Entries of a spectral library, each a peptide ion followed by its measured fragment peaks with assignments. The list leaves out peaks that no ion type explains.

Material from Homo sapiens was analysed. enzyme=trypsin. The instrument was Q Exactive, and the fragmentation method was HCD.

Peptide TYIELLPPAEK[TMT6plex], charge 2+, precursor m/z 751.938
(136.076,12%) (imm Y)
(215.139,7%) (int(IE-CO))
(230.170,16%) (cleaved tag)
(237.123,18%) (a2)
(243.134,18%) (int(IE))
(249.159,6%) (int(YI-CO))
(265.118,26%) (b2)
(277.155,6%) (int(YI))
(356.218,4%) (int(IEL))
(360.193,8%) (b3-H2O)
(376.276,15%) (y1)
(378.203,10%) (b3)
(385.735,12%) (y5++)
(395.194,3%) (int(PPAE))
(406.197,4%) (int(YIE))
(489.235,9%) (b4-H2O)
(505.320,7%) (y2)
(507.246,10%) (b4)
(576.357,13%) (y3)
(592.337,3%) (a5)
(620.328,4%) (b5)
(673.409,31%) (y4)
(770.462,100%) (y5)
(883.549,5%) (y6)
Chance of being right: 0.99

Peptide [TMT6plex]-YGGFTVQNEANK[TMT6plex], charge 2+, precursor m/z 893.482
(120.081,4%) (imm F)
(230.170,100%) (cleaved tag)
(365.239,11%) (a1)
(376.276,21%) (y1)
(393.235,14%) (b1)
(450.256,7%) (b2)
(473.294,3%) (y2-NH3)
(490.320,15%) (y2)
(507.277,13%) (b3)
(561.357,14%) (y3)
(626.353,8%) (a4)
(654.346,13%) (b4)
(672.389,2%) (y4-H2O)
(690.401,6%) (y4)
(727.401,5%) (a5)
(737.386,3%) (b5-H2O)
(755.395,17%) (b5)
(787.415,3%) (y5-NH3)
(804.445,9%) (y5)
(826.469,6%) (a6)
(854.463,8%) (b6)
(915.475,4%) (y6-NH3)
(932.504,9%) (y6)
(933.507,9%) (y6 13C)
(982.524,6%) (b7)
(1031.574,5%) (y7)
(1096.560,3%) (b8)
Chance of being right: 0.99